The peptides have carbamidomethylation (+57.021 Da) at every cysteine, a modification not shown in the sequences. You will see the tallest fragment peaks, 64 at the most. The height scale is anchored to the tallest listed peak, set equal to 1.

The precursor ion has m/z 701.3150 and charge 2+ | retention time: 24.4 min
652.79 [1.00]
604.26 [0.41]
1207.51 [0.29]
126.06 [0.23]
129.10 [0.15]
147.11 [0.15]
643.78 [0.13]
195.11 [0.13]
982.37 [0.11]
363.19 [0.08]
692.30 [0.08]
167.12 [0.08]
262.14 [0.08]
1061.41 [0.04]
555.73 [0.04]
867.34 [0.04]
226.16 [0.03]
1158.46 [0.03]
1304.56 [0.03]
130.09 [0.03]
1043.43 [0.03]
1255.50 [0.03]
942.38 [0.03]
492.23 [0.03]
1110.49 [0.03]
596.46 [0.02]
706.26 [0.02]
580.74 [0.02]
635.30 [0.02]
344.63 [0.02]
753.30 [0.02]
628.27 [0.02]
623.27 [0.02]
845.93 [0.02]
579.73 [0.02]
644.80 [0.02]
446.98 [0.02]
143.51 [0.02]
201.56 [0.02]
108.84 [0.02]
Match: PPPKDDEMETDK (0.99)
Modified residues: none | Elemental formula: C58H92N14O24S | Monoisotopic mass: 1400.6130 Da | Error: +1.8 ppm | Intensity explained: 81% | Bond coverage: 10 of 11 | Protein match: Proteasome activator complex subunit 2 (PSME2, Q9UL46) | Residues whose order the peaks leave open: D6-E7
Fragment ions: [(129.10, "y1-H2O+"), (130.09, "y1-NH3+"), (147.11, "y1+"), (167.12, "a2+"), (195.11, "b2+"), (226.16, "int(PK)"), (262.14, "y2+"), (363.19, "y3+"), (492.23, "y4+"), (555.73, "y9++"), (604.26, "y10++"), (623.27, "y5+"), (628.27, "b11++"), (643.78, "y11-H2O++"), (652.79, "y11++"), (692.30, "prec-H2O++"), (867.34, "y7+"), (982.37, "y8+"), (1207.51, "y10+"), (1255.50, "b11+"), (1304.56, "y11+")]

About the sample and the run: Sample from Homo sapiens. Sample details: method: Q Exactive, LC-MS/MS. Fragmentation = HCD.